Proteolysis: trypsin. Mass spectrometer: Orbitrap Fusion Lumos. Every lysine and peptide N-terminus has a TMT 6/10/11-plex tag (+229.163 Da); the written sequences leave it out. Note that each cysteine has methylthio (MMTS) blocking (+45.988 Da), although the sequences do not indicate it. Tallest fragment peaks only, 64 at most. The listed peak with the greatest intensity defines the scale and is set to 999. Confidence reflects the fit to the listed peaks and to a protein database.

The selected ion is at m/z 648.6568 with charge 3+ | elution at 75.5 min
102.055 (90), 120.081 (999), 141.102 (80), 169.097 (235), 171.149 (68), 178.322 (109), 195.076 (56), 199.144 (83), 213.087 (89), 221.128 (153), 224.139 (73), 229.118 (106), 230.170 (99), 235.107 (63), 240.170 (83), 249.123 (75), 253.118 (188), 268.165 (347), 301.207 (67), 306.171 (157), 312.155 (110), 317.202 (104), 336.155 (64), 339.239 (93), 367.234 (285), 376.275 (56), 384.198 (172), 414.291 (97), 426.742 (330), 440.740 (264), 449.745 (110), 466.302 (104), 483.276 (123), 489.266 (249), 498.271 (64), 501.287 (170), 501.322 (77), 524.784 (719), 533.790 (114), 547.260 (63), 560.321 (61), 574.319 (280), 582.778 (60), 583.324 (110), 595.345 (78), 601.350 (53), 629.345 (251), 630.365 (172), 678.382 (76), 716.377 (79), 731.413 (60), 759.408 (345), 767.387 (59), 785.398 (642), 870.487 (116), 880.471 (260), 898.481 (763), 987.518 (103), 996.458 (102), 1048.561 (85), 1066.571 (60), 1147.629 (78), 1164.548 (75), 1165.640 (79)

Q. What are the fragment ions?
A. 102.055 = Imm-E | 120.081 = Imm-F | 230.170 = cleaved tag | 235.107 = y2-H2O | 253.118 = y2 | 268.165 = int. PAV | 317.202 = b1 | 336.155 = y3-H2O | 367.234 = int. PAVV | 466.302 = int. PAVVV | 483.276 = b3-H2O | 501.287 = b3 | 595.345 = int. PAVVVE | 601.350 = a4 | 629.345 = b4 | 716.377 = b5 | 785.398 = b6-H3PO4 | 898.481 = b7-H3PO4 | 996.458 = b7 | 1066.571 = b9-H3PO4 | 1164.548 = b9 | 1165.640 = b10-H3PO4

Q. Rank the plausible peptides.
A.
  SPSQSS[+79.9663]LPAVVVETFS 0.95

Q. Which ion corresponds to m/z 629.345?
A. m/z 629.345: b4, the first 4 residues (SPSQ), charge 1+.

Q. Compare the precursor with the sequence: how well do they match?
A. m/z (calc) = 648.6570; error = -0.3 ppm.